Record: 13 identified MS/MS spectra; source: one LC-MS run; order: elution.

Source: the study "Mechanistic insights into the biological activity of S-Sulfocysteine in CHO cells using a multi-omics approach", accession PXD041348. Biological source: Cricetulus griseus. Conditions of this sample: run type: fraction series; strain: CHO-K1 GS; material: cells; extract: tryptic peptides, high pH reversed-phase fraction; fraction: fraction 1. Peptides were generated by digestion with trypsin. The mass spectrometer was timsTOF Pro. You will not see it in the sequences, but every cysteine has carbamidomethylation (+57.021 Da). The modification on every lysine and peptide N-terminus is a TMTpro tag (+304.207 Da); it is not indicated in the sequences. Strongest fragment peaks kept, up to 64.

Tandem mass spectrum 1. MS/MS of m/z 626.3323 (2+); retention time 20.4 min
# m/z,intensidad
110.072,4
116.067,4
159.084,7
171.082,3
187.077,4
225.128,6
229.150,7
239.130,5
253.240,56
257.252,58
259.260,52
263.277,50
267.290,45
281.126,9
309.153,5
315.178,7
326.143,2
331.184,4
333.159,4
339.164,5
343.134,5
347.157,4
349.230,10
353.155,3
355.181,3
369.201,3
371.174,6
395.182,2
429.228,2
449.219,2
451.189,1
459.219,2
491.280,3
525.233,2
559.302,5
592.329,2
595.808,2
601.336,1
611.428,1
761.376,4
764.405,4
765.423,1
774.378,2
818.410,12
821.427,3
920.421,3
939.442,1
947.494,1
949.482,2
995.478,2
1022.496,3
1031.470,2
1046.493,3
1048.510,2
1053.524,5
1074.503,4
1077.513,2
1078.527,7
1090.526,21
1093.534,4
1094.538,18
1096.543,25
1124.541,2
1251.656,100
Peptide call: EGTTAGAGQR
Confidence in the match: 90%
Molecular formula: C44[13C]7H87N15[15N]2O19
Calculated monoisotopic mass: 1250.6540 Da
Observed mass: 1250.650 Da
Peak labels: 559.302 -> y6, 761.376 -> y8 +TT, 818.410 -> y9 +G, 491.280 -> b2 +EG, 592.329 -> b3 +T, 764.405 -> b5 +TA, 821.427 -> b6 +G, 949.482 -> b8 +AG, 1251.656 -> precursor

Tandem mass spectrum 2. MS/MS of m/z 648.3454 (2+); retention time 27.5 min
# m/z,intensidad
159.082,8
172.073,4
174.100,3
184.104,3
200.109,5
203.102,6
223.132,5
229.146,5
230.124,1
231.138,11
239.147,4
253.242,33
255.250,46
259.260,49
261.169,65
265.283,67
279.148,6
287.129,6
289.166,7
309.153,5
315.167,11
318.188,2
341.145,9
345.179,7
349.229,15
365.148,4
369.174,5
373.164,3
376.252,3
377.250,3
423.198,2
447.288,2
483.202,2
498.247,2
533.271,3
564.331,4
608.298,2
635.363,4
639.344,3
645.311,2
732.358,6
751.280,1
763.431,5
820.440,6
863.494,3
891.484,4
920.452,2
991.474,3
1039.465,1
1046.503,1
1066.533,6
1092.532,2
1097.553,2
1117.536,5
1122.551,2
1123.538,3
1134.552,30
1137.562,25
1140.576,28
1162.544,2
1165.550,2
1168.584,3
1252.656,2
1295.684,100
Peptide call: ATSAQGATER
Confidence in the match: 90%
Molecular formula: C46[13C]7H91N15[15N]2O20
Calculated monoisotopic mass: 1294.6802 Da
Observed mass: 1294.676 Da
Peak labels: 533.271 -> y5, 732.358 -> y7 +AQ, 920.452 -> y9 +TS, 376.252 -> b1 +A, 564.331 -> b3 +TS, 635.363 -> b4 +A, 763.431 -> b5 +Q, 820.440 -> b6 +G, 891.484 -> b7 +A, 863.494 -> a7, 639.344 -> precursor-H2O++, 1295.684 -> precursor

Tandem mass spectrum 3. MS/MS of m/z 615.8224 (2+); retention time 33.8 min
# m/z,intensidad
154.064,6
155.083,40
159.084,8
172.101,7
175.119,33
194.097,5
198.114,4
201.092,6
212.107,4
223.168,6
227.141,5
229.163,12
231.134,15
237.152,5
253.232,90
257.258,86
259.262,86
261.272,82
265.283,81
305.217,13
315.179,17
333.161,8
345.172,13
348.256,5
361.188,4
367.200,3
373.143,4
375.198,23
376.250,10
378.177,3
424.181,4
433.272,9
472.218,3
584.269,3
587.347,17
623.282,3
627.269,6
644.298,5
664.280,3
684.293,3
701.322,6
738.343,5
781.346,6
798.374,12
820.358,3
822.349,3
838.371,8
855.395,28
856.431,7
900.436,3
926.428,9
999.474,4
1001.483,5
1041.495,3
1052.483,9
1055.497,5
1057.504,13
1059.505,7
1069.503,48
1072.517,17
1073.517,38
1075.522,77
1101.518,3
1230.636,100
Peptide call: AGPGPGDAER
Confidence in the match: 90%
Molecular formula: C45[13C]7H84N14[15N]2O18
Calculated monoisotopic mass: 1229.6325 Da
Observed mass: 1229.630 Da
Peak labels: 175.119 -> y1 +R, 375.198 -> y3 +AE, 644.298 -> y6 +PGD, 701.322 -> y7 +G, 798.374 -> y8 +P, 855.395 -> y9 +G, 376.250 -> b1 +A, 433.272 -> b2 +G, 587.347 -> b4 +PG, 472.218 -> y4-H2O, 627.269 -> y6-NH3, 684.293 -> y7-NH3, 781.346 -> y8-NH3, 838.371 -> y9-NH3, 348.256 -> a1, 1230.636 -> precursor, 305.217 -> intact tag

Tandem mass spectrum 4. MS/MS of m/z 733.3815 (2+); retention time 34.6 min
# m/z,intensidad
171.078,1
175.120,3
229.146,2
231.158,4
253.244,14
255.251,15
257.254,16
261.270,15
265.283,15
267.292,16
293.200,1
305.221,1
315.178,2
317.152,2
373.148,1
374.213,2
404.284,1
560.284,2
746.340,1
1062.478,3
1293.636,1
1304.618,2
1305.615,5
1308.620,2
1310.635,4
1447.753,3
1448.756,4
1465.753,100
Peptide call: VQSTGEGEAQR
Confidence in the match: 90%
Molecular formula: C53[13C]7H101N17[15N]2O23
Calculated monoisotopic mass: 1464.7493 Da
Source protein: Protein FAM91A1 isoform X7 (LOC103158860, A0A9J7GJ86)
Location: 427-437
Observed mass: 1464.748 Da
Peak labels: 175.120 -> y1 +R, 374.213 -> y3 +AQ, 560.284 -> y5 +GE, 746.340 -> y7 +GE, 1062.478 -> y10 +QST, 404.284 -> b1 +V, 1465.753 -> precursor

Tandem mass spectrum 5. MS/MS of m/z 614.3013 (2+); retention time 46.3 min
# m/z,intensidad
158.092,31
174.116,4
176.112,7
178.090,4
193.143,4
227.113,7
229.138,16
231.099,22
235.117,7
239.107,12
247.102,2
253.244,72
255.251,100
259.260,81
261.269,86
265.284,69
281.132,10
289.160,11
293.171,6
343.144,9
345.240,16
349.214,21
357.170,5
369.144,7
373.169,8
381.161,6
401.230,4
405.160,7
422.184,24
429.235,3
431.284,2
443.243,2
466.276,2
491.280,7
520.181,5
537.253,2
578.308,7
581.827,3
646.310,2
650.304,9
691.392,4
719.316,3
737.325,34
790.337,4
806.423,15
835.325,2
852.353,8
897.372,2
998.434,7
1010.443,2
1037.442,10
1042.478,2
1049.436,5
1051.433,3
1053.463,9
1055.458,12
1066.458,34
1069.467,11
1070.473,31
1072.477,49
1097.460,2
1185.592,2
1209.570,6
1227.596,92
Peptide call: ADSLDCSR
Confidence in the match: 90%
Molecular formula: C42[13C]7H83N13[15N]2O19S
Calculated monoisotopic mass: 1226.5886 Da
Source protein: BMS1, ribosome biogenesis factor (Bms1, G3HKS8)
Location: 723-730
Observed mass: 1226.588 Da
Peak labels: 422.184 -> y3 +CSR, 650.304 -> y5 +LD, 737.325 -> y6 +S, 852.353 -> y7 +D, 491.280 -> b2 +AD, 578.308 -> b3 +S, 691.392 -> b4 +L, 806.423 -> b5 +D, 158.092 -> y1-NH3, 405.160 -> y3-NH3, 520.181 -> y4-NH3, 719.316 -> y6-H2O, 835.325 -> y7-NH3, 1227.596 -> precursor

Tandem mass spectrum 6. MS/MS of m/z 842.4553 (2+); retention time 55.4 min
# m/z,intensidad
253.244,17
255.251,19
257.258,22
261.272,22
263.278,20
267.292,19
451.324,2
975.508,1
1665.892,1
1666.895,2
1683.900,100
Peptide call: QGQEVEEEK
Confidence in the match: 90%
Molecular formula: C59[13C]14H120N14[15N]4O26
Calculated monoisotopic mass: 1682.8972 Da
Source protein: Tubulin-specific chaperone C (Tbcc, A0A3L7IKZ1)
Location: 47-55
Observed mass: 1682.896 Da
Peak labels: 451.324 -> y1 +K, 975.508 -> b6, 1683.900 -> precursor

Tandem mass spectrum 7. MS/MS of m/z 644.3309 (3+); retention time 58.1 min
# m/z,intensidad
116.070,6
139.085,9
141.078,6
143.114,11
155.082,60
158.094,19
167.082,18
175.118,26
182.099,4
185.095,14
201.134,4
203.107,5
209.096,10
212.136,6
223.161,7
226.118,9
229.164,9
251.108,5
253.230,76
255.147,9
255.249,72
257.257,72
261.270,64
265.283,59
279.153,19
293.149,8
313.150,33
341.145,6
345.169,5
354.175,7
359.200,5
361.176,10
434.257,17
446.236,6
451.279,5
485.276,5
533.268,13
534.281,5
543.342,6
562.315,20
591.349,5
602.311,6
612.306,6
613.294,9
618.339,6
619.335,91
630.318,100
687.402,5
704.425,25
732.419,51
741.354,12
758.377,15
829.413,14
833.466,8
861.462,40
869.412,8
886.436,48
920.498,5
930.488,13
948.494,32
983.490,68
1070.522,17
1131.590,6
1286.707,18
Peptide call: EQGLESPGAQPSSSPR
Confidence in the match: 99%
Molecular formula: C74[13C]7H132N22[15N]2O30
Calculated monoisotopic mass: 1929.9717 Da
Source protein: Alpha-taxilin (Txlna, G3H949)
Location: 513-528
Observed mass: 1929.971 Da
Peak labels: 175.118 -> y1 +R, 359.200 -> y3 +SP, 446.236 -> y4 +S, 533.268 -> y5 +S, 630.318 -> y6 +P, 758.377 -> y7 +Q, 829.413 -> y8 +A, 886.436 -> y9 +G, 983.490 -> y10 +P, 1070.522 -> y11 +S, 434.257 -> b1 +E, 562.315 -> b2 +Q, 619.335 -> b3 +G, 732.419 -> b4 +L, 861.462 -> b5 +E, 948.494 -> b6 +S, 158.094 -> y1-NH3, 255.147 -> y2-NH3, 612.306 -> y6-H2O, 613.294 -> y6-NH3, 741.354 -> y7-NH3, 869.412 -> y9-NH3, 602.311 -> b3-NH3, 930.488 -> b6-H2O, 704.425 -> a4, 833.466 -> a5, 920.498 -> a6, 155.082 -> internal-PG, 226.118 -> internal-QP, 313.150 -> internal-QPS, 354.175 -> internal-PGAQ

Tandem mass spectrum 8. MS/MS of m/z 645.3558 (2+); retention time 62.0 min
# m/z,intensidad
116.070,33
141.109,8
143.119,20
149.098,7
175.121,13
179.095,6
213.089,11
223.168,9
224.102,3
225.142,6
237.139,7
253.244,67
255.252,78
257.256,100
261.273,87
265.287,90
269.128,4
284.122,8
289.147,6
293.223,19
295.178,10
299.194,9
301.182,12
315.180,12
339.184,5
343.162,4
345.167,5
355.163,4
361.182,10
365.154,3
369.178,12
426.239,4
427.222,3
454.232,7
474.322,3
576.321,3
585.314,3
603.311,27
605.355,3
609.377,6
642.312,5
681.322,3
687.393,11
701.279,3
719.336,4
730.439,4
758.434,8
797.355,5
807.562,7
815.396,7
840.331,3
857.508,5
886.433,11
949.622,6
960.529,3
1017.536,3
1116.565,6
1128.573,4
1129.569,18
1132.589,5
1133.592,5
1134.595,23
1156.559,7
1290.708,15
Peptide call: VAPDAVEER
Confidence in the match: 90%
Molecular formula: C49[13C]7H93N13[15N]2O19
Calculated monoisotopic mass: 1288.6948 Da
Observed mass: 1288.697 Da
Peak labels: 175.121 -> y1 +R, 603.311 -> y5, 815.396 -> y7 +PD, 886.433 -> y8 +A, 687.393 -> b4, 758.434 -> b5 +A, 857.508 -> b6 +V, 730.439 -> a5

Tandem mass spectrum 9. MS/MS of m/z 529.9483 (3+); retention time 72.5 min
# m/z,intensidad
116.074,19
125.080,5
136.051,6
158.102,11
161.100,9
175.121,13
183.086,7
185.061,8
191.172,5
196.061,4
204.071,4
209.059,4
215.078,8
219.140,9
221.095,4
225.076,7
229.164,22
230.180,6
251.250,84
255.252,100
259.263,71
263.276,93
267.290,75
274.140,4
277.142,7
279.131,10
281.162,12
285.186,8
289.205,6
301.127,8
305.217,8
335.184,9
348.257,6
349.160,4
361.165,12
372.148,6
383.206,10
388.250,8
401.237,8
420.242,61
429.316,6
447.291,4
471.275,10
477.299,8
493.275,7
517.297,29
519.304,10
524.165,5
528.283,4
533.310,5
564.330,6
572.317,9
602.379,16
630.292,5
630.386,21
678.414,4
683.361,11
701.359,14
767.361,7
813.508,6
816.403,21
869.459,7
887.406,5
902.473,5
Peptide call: DPLAADETAPQR
Confidence in the match: 99%
Molecular formula: C61[13C]7H111N17[15N]2O24
Calculated monoisotopic mass: 1586.8225 Da
Observed mass: 1586.823 Da
Peak labels: 175.121 -> y1 +R, 471.275 -> y4 +APQ, 572.317 -> y5 +T, 701.359 -> y6 +E, 887.406 -> y8 +AD, 420.242 -> b1 +D, 517.297 -> b2 +P, 630.386 -> b3 +L, 383.206 -> y3-NH3, 869.459 -> b6-H2O, 602.379 -> a3, 305.217 -> intact tag

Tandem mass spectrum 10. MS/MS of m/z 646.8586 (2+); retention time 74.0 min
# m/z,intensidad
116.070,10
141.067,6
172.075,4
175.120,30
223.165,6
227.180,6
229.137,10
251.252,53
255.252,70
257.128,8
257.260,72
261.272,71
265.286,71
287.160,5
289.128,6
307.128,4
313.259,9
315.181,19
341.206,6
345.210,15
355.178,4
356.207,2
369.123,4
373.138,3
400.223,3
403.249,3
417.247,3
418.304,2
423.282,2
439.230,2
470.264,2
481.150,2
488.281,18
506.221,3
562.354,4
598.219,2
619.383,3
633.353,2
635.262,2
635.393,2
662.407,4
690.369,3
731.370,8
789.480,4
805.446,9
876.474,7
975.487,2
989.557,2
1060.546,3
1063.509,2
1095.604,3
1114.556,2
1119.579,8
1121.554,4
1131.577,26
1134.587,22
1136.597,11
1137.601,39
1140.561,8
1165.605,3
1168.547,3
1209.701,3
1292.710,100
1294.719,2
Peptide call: GSLGADALER
Confidence in the match: 90%
Molecular formula: C48[13C]7H94N14[15N]2O19
Calculated monoisotopic mass: 1291.7057 Da
Source protein: Protein mono-ADP-ribosyltransferase PARP12 (Parp12, A0A8C2LU62)
Location: 35-44
Observed mass: 1291.703 Da
Peak labels: 175.120 -> y1 +R, 417.247 -> y3 +LE, 488.281 -> y4 +A, 731.370 -> y7 +GAD, 562.354 -> b3 +GSL, 619.383 -> b4 +G, 805.446 -> b6 +AD, 876.474 -> b7 +A, 989.557 -> b8 +L, 400.223 -> y3-NH3, 470.264 -> y4-H2O, 1292.710 -> precursor

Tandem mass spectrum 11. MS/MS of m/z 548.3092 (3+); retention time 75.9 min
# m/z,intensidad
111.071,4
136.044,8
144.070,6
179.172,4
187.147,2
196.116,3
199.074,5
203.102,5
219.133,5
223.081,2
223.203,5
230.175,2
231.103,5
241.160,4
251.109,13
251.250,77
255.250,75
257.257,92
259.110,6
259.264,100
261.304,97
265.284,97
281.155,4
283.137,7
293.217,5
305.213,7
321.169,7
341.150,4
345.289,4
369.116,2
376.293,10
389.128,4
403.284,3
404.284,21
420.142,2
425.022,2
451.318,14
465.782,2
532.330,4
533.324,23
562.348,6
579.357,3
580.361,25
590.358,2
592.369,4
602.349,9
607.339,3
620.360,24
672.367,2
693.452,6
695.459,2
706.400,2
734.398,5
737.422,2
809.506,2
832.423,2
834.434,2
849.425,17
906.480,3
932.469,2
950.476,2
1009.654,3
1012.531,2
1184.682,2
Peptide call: VESNDTLEK
Confidence in the match: 99%
Molecular formula: C58[13C]14H121N13[15N]4O25
Calculated monoisotopic mass: 1641.9071 Da
Source protein: Ceramide synthase 5 (Cers5, A0A8C2LR61)
Location: 86-94
Observed mass: 1641.906 Da
Peak labels: 451.318 -> y1 +K, 580.361 -> y2 +E, 693.452 -> y3 +L, 404.284 -> b1 +V, 533.324 -> b2 +E, 620.360 -> b3 +S, 734.398 -> b4 +N, 849.425 -> b5 +D, 950.476 -> b6 +T, 562.348 -> y2-H2O, 602.349 -> b3-H2O, 932.469 -> b6-H2O, 706.400 -> a4, 305.213 -> intact tag

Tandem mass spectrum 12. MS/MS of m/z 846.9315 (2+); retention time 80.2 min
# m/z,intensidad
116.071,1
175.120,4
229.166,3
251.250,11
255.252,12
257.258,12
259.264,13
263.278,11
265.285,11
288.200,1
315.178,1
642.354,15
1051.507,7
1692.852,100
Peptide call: SCALAEDPQELR
Confidence in the match: 90%
Molecular formula: C64[13C]7H118N18[15N]2O25S
Calculated monoisotopic mass: 1691.8473 Da
Observed mass: 1691.848 Da
Peak labels: 175.120 -> y1 +R, 288.200 -> y2 +L, 642.354 -> y5 +PQE, 1051.507 -> b7, 1692.852 -> precursor

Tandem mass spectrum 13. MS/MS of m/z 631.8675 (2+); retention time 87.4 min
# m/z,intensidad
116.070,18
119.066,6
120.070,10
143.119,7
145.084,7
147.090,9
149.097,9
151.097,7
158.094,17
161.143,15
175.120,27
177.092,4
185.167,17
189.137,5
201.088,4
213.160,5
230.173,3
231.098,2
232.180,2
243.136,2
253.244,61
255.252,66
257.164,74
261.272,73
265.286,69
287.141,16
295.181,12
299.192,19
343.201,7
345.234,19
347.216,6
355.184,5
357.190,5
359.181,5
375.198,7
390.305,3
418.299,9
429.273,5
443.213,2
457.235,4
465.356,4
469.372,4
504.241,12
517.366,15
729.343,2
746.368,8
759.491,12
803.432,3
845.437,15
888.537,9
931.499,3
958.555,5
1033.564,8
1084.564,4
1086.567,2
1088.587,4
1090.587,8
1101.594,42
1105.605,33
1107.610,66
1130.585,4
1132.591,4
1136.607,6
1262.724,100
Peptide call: LVIEEAER
Confidence in the match: 90%
Molecular formula: C49[13C]7H96N12[15N]2O18
Calculated monoisotopic mass: 1261.7203 Da
Observed mass: 1261.720 Da
Peak labels: 175.120 -> y1 +R, 375.198 -> y3 +AE, 504.241 -> y4 +E, 746.368 -> y6 +IE, 845.437 -> y7 +V, 418.299 -> b1 +L, 517.366 -> b2 +V, 759.491 -> b4 +IE, 888.537 -> b5 +E, 158.094 -> y1-NH3, 357.190 -> y3-H2O, 729.343 -> y6-NH3, 390.305 -> a1, 1262.724 -> precursor